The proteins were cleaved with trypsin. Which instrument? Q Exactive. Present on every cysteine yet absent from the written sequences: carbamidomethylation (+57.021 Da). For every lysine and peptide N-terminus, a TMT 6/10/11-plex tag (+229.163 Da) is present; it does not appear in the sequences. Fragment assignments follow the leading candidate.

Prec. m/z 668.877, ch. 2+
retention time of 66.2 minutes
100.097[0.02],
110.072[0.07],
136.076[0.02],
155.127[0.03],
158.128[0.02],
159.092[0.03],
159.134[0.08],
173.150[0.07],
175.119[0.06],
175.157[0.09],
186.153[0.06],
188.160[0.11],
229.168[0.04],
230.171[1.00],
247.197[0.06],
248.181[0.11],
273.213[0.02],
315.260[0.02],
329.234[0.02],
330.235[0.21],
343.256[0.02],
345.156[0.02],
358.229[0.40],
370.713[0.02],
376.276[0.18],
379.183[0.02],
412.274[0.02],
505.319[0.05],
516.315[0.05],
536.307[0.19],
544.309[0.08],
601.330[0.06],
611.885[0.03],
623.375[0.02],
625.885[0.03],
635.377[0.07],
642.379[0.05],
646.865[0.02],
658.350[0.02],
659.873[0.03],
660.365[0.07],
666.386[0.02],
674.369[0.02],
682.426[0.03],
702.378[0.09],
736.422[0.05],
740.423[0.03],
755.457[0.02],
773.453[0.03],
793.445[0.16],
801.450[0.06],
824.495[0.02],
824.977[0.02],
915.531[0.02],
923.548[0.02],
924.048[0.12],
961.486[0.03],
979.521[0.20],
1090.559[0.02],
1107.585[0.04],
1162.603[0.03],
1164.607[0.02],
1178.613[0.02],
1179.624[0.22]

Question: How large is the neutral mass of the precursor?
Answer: It is 1335.739 Da, since (m/z − 1.00728) × 2 gives that value.

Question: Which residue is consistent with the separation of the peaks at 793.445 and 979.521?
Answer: The two peaks differ by 186.076; this matches tryptophan (W), residue mass 186.079.

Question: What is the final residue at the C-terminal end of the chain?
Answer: K = lysine.

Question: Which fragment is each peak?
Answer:
* 376.276 = y1
* 536.307 = y2
* 635.377 = y3
* 736.422 = y4
* 793.445 = y5
* 979.521 = y6
* 358.229 = b1
* 544.309 = b2
* 601.330 = b3
* 702.378 = b4
* 801.450 = b5
* 961.486 = b6
* 330.235 = a1
* 516.315 = a2
* 773.453 = a5
* 659.873 = precursor-18^2
* 660.365 = precursor-17^2
* 345.156 = internal-WGT
* 159.092 = immonium W
* 230.171 = tag ion

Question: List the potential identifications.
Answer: QWGTVCK [high]